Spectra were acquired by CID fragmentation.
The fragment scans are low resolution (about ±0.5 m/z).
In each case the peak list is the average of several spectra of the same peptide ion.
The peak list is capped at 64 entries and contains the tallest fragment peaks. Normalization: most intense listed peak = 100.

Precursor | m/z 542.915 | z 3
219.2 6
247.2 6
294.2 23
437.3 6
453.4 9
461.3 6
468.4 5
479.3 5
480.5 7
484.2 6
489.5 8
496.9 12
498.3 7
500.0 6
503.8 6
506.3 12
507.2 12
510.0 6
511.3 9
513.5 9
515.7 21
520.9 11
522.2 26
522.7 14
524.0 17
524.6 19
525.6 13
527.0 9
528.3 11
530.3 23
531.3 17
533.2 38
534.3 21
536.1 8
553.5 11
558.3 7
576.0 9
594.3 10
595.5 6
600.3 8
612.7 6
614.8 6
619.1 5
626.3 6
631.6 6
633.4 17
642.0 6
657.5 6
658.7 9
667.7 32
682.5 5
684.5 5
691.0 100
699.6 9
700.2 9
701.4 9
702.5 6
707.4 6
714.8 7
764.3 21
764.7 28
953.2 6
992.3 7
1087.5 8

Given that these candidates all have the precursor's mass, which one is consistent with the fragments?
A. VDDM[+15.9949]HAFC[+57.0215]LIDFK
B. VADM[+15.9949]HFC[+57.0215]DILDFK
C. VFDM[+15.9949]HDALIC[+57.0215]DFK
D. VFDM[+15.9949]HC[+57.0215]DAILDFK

D
Matched b and y ions: 9 for A, 7 for B, 7 for C and 11 for D.

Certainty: high, 99%
Annotated peaks:
691.0,y(11)++
667.7,b(11)++
764.7,y(12)++
522.2,y(4)
294.2,y(2)
633.4,y(10)++
496.9,b(8)++
553.5,b(9)++
1087.5,b(9)-H2O
992.3,b(8)
219.2,a(2)
247.2,b(2)